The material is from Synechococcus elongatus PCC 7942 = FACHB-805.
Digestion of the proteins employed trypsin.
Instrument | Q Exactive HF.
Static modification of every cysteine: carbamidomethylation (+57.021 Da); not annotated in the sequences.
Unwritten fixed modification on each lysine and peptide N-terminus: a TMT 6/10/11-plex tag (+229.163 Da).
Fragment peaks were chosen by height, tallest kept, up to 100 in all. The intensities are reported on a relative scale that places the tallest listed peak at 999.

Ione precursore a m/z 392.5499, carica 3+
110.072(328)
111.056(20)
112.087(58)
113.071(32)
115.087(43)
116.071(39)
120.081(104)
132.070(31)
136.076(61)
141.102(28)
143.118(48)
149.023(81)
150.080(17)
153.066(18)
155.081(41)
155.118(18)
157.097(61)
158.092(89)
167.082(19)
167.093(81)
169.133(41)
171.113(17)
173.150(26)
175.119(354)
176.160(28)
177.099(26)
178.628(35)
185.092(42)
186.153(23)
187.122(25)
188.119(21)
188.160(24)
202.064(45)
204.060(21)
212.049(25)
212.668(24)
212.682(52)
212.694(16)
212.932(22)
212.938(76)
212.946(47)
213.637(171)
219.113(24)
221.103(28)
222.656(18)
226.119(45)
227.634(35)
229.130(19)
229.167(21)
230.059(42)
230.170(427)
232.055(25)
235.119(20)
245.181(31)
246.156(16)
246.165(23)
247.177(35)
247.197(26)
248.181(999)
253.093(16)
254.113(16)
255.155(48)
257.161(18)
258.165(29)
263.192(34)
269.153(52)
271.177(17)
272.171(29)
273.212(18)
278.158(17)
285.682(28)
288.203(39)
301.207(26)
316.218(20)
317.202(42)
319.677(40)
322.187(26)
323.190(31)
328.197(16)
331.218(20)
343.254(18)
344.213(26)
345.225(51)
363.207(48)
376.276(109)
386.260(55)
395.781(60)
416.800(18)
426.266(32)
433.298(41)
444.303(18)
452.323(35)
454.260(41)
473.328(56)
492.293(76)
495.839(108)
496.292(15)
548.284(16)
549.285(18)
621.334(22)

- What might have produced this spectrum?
  SHTEFAVR - 0.99

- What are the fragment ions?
  110.072,imm(H)
112.087,imm(R-NH3)
120.081,imm(F)
158.092,y1-NH3+
175.119,y1+
227.634,b2++
230.170,cleaved tag
257.161,y2-NH3+
269.153,b3-H2O++
278.158,b3++
317.202,b1+
328.197,y3-NH3+
345.225,y3+
426.266,a2+
454.260,b2+
492.293,y4+
621.334,y5+